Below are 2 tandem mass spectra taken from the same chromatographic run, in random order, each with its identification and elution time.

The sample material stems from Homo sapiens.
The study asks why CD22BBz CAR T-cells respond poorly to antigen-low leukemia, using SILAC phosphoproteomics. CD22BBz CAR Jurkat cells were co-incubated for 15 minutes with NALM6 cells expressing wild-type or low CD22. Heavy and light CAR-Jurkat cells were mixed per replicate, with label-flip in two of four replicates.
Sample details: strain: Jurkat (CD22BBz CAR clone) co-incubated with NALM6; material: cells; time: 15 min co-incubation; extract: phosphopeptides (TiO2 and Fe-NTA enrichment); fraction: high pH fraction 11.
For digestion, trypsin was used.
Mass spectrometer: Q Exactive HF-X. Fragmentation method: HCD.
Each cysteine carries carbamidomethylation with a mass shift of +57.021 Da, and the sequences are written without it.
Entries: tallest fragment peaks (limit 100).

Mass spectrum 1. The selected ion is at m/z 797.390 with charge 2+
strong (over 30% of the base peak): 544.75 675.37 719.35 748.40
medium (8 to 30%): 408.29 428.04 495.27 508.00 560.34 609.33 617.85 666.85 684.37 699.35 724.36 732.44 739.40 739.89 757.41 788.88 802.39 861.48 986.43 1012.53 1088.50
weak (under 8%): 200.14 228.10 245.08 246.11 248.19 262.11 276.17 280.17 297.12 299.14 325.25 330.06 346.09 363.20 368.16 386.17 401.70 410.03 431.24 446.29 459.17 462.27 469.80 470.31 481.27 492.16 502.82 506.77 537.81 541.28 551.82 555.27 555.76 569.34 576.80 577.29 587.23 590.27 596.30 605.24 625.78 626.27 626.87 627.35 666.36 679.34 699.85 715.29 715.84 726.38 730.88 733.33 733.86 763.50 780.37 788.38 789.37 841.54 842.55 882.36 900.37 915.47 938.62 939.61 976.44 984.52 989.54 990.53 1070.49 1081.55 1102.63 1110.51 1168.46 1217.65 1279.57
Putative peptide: R(+6)R(+6)T(ph)LLEQLDDDQ (prob. 99%)
Fragment ions:
748.40 parent-H3PO4 2+
675.37 b_11-H3PO4 2+
1088.50 y_9
724.36 b_11 2+
617.85 b_10-H3PO4 2+
560.34 b_9-H3PO4 2+
408.29 b_3-H3PO4
666.85 b_10 2+
609.33 b_9 2+
495.27 b_7 2+
861.48 b_6
732.44 b_5
788.88 parent-NH3 2+
551.82 b_8 2+
788.38 parent-H2O 2+
325.25 b_2
989.54 b_7
431.24 b_6 2+
262.11 y_2
446.29 b_7-H3PO4 2+
605.24 y_5
1102.63 b_8
715.84 b_11-NH3 2+
245.08 y_2-NH3
763.50 b_6-H3PO4
587.23 y_5-H2O
1217.65 b_9
715.29 y_6-H2O
346.09 internal DDD
1070.49 y_9-H2O
459.17 internal LDDD
502.82 b_8-H3PO4 2+
492.16 y_4
Recorded at 61.2 min

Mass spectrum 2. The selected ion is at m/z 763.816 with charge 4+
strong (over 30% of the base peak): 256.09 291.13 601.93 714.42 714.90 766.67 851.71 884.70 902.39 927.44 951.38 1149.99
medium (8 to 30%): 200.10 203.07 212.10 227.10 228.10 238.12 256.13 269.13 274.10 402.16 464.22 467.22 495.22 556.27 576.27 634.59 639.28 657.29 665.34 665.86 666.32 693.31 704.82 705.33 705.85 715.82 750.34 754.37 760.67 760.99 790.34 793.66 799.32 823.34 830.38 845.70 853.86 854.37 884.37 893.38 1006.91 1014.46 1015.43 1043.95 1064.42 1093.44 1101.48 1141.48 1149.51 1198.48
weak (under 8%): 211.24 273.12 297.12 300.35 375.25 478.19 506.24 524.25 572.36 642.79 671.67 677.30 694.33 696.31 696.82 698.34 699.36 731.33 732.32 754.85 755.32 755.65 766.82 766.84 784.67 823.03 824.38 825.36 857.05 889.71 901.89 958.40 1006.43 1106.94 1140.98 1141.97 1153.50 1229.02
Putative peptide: DSAQPSAPNGPEPGGS(ph)DQEHSPHHQCSR(+6) (prob. 99%)
Fragment ions:
902.39 y_16-H3PO4 2+
256.09 b_3-H2O
951.38 y_16 2+
927.44 y_7
799.32 y_21 3+
203.07 b_2
1015.43 y_18-H3PO4 2+
238.12 internal PSA-H2O
274.10 b_3
402.16 b_4
1149.51 y_21-H3PO4 2+
634.59 y_16 3+
1043.95 y_19-H3PO4 2+
884.37 y_24 3+
1014.46 y_8
854.37 y_15-H3PO4 2+ isotope
495.22 internal PNGPE
693.31 y_5
467.22 internal PSAPN
1198.48 y_21 2+
256.13 internal PSA
704.82 y_11 2+
639.28 b_7-H2O
576.27 y_9 2+
212.10 internal PGG
269.13 internal PNG
464.22 y_7 2+
853.86 y_15-H3PO4 2+
657.29 b_7
1006.91 y_17-H2O 2+
830.38 y_6
556.27 y_4
1064.42 y_18 2+
825.36 y_14-H3PO4 2+
696.82 y_11-NH3 2+ isotope
696.31 y_11-NH3 2+
524.25 internal PSAPNG
Recorded at 30.7 min